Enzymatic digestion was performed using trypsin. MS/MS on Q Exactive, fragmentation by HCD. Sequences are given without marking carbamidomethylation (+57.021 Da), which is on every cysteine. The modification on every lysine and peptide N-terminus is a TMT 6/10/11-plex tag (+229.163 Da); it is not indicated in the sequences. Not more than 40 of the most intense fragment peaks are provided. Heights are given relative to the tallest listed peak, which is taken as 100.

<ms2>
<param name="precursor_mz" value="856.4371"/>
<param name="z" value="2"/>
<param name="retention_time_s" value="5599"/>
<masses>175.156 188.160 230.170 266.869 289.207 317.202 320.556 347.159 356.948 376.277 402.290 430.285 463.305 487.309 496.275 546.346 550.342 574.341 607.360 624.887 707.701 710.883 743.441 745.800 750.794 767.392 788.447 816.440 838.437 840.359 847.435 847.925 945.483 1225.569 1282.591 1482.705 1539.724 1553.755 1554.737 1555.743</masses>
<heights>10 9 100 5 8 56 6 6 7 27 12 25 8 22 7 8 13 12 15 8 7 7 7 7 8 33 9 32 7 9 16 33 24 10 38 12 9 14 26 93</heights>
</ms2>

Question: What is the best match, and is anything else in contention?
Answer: SLGSNQECGSSK - firm, 99%

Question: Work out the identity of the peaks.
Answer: y1 (376.277); y2 (463.305); y3 (550.342); y4 (607.360); y5 (767.392); y9 (1225.569); y10 (1282.591); b1 (317.202); b2 (430.285); b3 (487.309); b4 (574.341); b6 (816.440); b7 (945.483); a1 (289.207); a2 (402.290); a4 (546.346); a6 (788.447); parent-18^2 (847.435); parent-17^2 (847.925); whole tag (230.170)

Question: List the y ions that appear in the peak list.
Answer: y1, y2, y3, y4, y5, y9 and y10.

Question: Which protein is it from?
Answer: [F-actin]-monooxygenase MICAL2 (MICAL2, O94851), residues 696 to 707.

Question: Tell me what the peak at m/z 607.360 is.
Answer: That's y4 at m/z 607.360, in other words the last 4 residues (GSSK), charge 1+.

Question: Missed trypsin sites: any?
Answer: None were missed.